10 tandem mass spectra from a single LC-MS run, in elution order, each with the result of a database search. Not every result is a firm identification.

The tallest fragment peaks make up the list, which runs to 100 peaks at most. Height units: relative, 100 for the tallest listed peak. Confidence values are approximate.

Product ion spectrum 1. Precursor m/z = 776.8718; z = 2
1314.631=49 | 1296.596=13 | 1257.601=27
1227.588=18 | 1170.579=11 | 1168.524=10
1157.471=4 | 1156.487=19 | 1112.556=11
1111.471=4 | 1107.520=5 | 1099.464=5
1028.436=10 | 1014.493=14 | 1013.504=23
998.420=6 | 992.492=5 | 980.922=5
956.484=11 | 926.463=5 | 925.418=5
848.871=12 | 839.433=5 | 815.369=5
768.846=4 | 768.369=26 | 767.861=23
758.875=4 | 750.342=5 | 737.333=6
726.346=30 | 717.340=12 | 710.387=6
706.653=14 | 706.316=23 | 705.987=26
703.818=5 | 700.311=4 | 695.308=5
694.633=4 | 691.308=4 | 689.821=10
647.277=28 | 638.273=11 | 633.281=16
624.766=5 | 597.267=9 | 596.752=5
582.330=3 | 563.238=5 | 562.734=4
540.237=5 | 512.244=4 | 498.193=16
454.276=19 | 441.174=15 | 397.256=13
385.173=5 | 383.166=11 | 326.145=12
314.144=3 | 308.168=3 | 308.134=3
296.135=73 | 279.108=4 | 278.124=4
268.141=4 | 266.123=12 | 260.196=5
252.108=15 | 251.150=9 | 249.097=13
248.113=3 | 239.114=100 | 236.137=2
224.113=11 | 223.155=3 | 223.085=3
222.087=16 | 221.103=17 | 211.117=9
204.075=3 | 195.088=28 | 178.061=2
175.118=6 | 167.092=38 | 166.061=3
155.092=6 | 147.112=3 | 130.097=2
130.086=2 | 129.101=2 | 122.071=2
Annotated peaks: y1-H2O+ (129.10), y1-NH3+ (130.09), y1+ (147.11), a2+ (211.12), b2-H2O+ (221.10), b2+ (239.11), y2+ (260.20), b3-H2O+ (308.13), b6++ (314.14), b3+ (326.15), b4+ (441.17), y3+ (454.28), a5+ (512.24), b5+ (540.24), y4+ (582.33), b11-H2O++ (638.27), b11++ (647.28), b12-NH3++ (695.31), b12++ (703.82), y5+ (710.39), y12-H2O++ (717.34), y12++ (726.35), p-H2O++ (767.86), p-NH3++ (768.37), y6+ (839.43), y7+ (926.46), y8+ (1013.50), b10+ (1099.46), y9+ (1112.56), y10+ (1227.59), y11-H2O+ (1296.60), y11+ (1314.63)
Candidate: THSDVSSEQQH(cam)LK [favoured, 75%] / none of these [outside chance, 25%]

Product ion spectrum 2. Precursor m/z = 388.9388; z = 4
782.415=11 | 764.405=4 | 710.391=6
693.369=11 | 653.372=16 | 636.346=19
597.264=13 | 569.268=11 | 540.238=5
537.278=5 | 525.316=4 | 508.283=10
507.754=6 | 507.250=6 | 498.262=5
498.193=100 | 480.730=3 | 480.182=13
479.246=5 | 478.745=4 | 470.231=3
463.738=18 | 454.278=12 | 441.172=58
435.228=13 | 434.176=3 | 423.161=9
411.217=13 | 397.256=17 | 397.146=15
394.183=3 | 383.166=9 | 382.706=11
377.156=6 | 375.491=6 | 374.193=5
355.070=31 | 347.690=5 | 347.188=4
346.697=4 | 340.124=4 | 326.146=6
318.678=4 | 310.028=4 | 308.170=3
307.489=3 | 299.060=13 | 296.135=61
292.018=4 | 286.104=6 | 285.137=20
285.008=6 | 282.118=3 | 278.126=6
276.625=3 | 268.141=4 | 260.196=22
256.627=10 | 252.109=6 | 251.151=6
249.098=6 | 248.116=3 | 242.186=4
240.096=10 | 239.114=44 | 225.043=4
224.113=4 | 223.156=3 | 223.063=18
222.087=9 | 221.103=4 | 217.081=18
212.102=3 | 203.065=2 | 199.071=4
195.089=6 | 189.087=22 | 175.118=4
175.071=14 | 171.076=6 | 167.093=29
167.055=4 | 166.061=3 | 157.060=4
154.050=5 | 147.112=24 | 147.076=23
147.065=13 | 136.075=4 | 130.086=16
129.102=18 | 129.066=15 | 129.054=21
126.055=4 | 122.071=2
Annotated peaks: y1-H2O+ (129.10), y1-NH3+ (130.09), y1+ (147.11), y2-H2O+ (242.19), y2+ (260.20), a2+ (268.14), b2-H2O+ (278.13), b2+ (296.14), y5-NH3++ (318.68), internal-HSD (340.12), b7-H2O++ (377.16), y6-H2O++ (382.71), b3+ (383.17), internal-QQH (394.18), y3+ (397.26), y7++ (435.23), y8-NH3++ (470.23), y8++ (478.75), y8++ 13C (479.25), b4-H2O+ (480.18), b4+ (498.19), y4-NH3+ (508.28), y4+ (525.32), a5+ (569.27), b5+ (597.26), y5-NH3+ (636.35), y5+ (653.37), y6-H2O+ (764.41), y6+ (782.42)
Candidate: (cam)-THSDVSSEQQHLK [uncertain, 40%] / TH(cam)SDVSSEQQHLK [outside chance, 15%] / THSD(cam)VSSEQQHLK [outside chance, 5%] / none of these [uncertain, 40%]
Same sequence; the site is what is uncertain.

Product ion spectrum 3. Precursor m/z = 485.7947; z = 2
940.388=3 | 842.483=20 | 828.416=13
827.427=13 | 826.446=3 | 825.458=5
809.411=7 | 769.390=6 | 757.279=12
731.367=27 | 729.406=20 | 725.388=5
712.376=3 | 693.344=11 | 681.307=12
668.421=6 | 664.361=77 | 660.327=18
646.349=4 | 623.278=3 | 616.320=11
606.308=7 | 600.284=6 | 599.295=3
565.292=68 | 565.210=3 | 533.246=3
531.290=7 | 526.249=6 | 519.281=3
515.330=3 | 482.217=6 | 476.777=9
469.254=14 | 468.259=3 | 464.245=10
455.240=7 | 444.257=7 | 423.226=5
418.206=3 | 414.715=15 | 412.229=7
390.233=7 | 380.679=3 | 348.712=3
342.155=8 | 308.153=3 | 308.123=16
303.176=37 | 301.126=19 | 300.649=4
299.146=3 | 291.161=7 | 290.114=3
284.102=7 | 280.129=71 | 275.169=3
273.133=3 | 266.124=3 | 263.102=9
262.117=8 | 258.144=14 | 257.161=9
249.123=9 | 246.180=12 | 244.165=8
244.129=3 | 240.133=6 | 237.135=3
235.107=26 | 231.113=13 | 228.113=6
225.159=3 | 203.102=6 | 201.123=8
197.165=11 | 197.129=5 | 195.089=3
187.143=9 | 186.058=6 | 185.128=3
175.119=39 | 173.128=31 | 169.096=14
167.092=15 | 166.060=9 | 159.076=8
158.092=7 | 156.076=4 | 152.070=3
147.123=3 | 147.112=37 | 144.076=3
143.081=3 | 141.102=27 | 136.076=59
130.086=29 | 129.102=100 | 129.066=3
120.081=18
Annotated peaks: immonium F (120.08), y1-H2O+ (129.10), y1-NH3+ (130.09), y1+ (147.11), b2-NH3+ (225.16), y2-H2O+ (257.16), y2-NH3+ (258.14), y2+ (275.17), b5++ (348.71), y3+ (469.25), y4-NH3+ (599.30), y4+ (616.32), y5-NH3+ (712.38), y5+ (729.41), y6-NH3+ (825.46), y6+ (842.48)
Candidate: KLLFH(cam)QK [uncertain, 40%] / none of these [uncertain, 60%]

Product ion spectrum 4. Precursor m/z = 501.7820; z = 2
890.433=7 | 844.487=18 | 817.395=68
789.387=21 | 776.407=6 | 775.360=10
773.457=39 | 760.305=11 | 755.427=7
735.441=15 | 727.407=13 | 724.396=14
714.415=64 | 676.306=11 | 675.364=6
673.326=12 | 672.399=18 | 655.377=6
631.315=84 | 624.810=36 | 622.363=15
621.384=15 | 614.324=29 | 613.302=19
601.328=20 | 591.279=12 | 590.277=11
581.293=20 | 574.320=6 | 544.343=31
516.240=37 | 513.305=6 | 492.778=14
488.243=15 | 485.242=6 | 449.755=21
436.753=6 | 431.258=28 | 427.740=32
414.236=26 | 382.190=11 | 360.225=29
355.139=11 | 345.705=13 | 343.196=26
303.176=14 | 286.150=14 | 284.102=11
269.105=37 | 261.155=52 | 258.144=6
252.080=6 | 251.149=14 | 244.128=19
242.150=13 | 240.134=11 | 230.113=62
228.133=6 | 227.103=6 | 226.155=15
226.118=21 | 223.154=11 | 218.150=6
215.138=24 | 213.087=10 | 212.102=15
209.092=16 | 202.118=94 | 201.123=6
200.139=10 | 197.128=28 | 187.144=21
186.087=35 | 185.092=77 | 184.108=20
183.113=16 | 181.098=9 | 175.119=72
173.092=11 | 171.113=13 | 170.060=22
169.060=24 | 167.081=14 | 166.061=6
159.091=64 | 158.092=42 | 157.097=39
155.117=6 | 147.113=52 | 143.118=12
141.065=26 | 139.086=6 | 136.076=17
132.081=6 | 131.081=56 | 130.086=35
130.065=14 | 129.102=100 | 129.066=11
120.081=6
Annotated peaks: y1-H2O+ (129.10), y1-NH3+ (130.09), a1+ (131.08), y1+ (147.11), a2+ (202.12), b2-H2O+ (212.10), b2+ (230.11), y2-NH3+ (244.13), y2+ (261.16), y3-NH3+ (343.20), y3+ (360.23), y4-NH3+ (414.24), y4+ (431.26), p-H2O++ (492.78), y5+ (544.34), y6-NH3+ (655.38), y6+ (672.40), b7-H2O+ (724.40), y7+ (773.46), y8+ (844.49)
Candidate: (cam)-TATQLAVNK [probable, 85%] / none of these [outside chance, 15%]
Mass error: -1.1 ppm; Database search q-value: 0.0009; Protein's organism: Homo sapiens

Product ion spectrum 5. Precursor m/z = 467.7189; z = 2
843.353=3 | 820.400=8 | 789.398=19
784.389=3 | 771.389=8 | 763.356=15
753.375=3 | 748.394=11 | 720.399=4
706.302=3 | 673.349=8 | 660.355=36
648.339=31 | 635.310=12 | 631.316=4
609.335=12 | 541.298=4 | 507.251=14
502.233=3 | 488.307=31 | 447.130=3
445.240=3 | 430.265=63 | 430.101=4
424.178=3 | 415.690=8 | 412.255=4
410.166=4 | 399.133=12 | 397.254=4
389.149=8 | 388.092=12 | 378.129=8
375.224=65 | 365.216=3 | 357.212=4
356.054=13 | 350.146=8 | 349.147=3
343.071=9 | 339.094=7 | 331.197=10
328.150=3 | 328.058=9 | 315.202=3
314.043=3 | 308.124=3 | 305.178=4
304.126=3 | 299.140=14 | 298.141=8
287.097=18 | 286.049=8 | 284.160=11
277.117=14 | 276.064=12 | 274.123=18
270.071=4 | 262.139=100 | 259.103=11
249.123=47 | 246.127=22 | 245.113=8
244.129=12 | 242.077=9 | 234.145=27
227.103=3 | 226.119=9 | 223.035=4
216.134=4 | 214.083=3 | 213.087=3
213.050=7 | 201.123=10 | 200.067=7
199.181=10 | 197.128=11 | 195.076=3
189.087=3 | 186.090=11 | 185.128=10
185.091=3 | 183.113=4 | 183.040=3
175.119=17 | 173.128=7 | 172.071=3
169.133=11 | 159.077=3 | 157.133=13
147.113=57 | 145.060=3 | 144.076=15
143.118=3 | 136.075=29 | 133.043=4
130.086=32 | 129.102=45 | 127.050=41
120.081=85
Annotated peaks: y1-H2O+ (129.10), y1-NH3+ (130.09), immonium C(cam) (133.04), a1+ (144.08), y1+ (147.11), b1+ (172.07), y2-H2O+ (244.13), y2-NH3+ (245.11), a2+ (259.10), y2+ (262.14), b2-NH3+ (270.07), b2+ (287.10), y3-H2O+ (357.21), y3+ (375.22), internal-DC(cam)I (389.15), b3-NH3+ (430.10), b3+ (447.13), y4+ (488.31), internal-DC(cam)II (502.23), y5-NH3+ (631.32), y5+ (648.34)
Candidate: (cam)-NDC(cam)IIDK [favoured, 70%] / none of these [outside chance, 30%]

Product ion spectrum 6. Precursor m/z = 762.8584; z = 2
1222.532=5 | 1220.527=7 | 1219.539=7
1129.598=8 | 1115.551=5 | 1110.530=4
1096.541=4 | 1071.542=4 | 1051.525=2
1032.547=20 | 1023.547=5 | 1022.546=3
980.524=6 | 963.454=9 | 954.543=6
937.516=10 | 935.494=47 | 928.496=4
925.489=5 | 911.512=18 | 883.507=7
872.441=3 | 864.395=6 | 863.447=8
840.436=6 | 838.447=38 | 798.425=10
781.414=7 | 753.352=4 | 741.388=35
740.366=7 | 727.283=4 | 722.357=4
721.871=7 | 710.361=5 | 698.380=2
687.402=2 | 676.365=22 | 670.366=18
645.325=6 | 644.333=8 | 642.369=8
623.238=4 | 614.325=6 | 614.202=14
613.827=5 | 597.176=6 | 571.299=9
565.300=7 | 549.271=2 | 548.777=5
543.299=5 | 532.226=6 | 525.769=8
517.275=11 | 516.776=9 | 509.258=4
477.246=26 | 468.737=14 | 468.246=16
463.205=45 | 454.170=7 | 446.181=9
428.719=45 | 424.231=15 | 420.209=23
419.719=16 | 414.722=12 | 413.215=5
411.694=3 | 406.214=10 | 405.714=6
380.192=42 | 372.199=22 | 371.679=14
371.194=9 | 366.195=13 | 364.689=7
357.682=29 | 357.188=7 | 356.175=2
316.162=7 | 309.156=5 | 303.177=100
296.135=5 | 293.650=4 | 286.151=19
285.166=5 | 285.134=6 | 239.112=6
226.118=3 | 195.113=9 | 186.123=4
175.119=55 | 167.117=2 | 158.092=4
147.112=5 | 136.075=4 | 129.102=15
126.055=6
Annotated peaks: y1-NH3+ (158.09), y1+ (175.12), b2+ (186.12), y2-H2O+ (285.17), y2-NH3+ (286.15), internal-GTH (296.14), y2+ (303.18), b4+ (424.23), y3+ (454.17), b5+ (571.30), y4-NH3+ (597.18), y4+ (614.20), a6+ (642.37), b6+ (670.37), y5+ (727.28), b7+ (798.43), b8+ (911.51), b9+ (1071.54), b10+ (1222.53)
Candidate: KGTHFVQLC(cam)C(triox)QR [probable, 90%]
Mass error: +3.2 ppm; Protein's organism: Homo sapiens

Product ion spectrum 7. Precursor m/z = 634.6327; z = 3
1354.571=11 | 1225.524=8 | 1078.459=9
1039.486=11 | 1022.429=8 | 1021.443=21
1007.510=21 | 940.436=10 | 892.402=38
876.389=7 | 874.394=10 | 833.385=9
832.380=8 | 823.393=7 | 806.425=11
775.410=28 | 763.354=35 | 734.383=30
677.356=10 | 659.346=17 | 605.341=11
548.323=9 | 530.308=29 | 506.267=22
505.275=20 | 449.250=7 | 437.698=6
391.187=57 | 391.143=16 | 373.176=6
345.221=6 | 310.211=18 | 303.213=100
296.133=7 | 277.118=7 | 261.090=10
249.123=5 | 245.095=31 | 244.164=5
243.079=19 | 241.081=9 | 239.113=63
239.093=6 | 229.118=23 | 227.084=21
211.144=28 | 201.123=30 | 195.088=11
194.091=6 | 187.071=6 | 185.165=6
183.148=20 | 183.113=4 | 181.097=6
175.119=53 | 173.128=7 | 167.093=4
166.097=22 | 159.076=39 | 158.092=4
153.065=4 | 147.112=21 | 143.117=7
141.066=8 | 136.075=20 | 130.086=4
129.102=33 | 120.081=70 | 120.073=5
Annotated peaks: immonium F (120.08), y1-NH3+ (158.09), y1+ (175.12), internal-PL-CO (183.15), internal-VE-CO (201.12), internal-PL (211.14), internal-VE (229.12), b2+ (239.11), internal-EF-CO (249.12), internal-EF (277.12), y2+ (303.21), internal-PLV (310.21), y6-H2O++ (373.18), y7-H2O++ (437.70), b4+ (449.25), y4+ (505.28), b5-H2O+ (530.31), b5+ (548.32), b6-H2O+ (659.35), b6+ (677.36), y6+ (763.35), b7-H2O+ (806.43), y13-H2O++ (823.39), y13++ (832.38), y7-H2O+ (874.39), y7+ (892.40), y8+ (1078.46), y9+ (1225.52), y10+ (1354.57)
Candidate: HTPLVEFE(cam)EEESDKR [favoured, 70%] / none of these [outside chance, 30%]

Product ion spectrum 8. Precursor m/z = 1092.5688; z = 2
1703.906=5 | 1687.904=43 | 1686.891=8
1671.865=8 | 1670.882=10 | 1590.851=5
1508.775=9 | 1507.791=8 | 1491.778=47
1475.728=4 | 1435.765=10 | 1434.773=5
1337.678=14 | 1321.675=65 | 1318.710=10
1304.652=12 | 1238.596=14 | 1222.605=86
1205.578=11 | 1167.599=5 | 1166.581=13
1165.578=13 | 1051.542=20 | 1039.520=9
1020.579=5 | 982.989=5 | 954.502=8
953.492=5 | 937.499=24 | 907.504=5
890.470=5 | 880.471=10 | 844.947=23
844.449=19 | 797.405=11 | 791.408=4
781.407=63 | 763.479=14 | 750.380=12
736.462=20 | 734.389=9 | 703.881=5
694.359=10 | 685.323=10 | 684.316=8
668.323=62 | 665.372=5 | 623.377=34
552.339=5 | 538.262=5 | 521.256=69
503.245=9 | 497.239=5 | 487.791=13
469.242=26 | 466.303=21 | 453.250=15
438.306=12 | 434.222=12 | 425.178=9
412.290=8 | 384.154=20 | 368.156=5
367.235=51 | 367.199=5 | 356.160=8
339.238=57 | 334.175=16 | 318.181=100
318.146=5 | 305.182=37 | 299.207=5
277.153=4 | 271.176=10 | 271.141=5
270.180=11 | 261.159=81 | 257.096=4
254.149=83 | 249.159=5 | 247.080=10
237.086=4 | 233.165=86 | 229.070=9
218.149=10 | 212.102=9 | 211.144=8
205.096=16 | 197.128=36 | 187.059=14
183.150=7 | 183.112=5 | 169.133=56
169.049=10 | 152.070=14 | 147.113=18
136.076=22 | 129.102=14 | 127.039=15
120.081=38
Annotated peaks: none made
Candidate: no peptide assigned

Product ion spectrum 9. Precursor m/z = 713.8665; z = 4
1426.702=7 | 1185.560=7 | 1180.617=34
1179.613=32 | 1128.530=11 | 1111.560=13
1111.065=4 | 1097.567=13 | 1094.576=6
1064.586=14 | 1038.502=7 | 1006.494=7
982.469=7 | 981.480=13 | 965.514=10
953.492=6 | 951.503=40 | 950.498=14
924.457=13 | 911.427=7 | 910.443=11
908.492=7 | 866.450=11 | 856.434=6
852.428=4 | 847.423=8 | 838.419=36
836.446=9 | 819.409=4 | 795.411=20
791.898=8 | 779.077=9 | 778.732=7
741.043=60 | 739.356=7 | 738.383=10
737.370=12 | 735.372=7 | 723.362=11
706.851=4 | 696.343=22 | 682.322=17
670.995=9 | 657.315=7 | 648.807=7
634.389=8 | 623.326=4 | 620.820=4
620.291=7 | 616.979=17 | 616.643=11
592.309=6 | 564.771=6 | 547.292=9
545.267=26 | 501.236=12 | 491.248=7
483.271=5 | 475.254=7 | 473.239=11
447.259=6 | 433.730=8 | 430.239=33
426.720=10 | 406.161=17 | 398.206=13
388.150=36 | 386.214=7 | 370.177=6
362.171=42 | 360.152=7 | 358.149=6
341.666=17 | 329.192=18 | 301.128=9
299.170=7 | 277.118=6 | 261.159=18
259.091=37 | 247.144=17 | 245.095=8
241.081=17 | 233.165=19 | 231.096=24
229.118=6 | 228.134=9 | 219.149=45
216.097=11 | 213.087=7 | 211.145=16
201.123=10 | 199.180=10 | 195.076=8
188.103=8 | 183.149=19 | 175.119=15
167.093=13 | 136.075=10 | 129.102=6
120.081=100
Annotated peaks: none made
Candidate: no confident match

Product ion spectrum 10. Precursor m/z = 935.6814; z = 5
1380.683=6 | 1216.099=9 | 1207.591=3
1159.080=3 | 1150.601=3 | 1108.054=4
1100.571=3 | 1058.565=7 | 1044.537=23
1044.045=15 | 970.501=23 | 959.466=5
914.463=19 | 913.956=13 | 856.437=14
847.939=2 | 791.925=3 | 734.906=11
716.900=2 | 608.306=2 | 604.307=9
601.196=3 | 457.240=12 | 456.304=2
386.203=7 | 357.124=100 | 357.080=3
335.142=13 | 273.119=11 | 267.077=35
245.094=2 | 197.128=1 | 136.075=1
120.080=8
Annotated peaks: immonium F (120.08), b2+ (273.12), b3+ (386.20), b4+ (457.24), b5+ (604.31), y12++ (734.91), y13++ (791.93), y14-NH3++ (847.94), y14++ (856.44), y15++ (913.96), y15++ 13C (914.46), y16++ (970.50), y17++ (1044.05), b9+ (1058.57), y18++ (1108.05), y20-NH3++ (1207.59), y20++ (1216.10)
Candidate: (cam)-TNIAFLQNVLNNQQFLAGTVDTQFIDENPELFQLRPAQNR [uncertain, 40%] / none of these [uncertain, 60%]

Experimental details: The sample is from Homo sapiens. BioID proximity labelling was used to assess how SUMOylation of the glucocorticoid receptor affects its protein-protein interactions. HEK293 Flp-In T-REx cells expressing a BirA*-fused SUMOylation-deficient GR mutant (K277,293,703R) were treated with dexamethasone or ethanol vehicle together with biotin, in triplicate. Cleavage enzyme: trypsin. Instrument = LTQ Orbitrap Elite; fragmentation = HCD.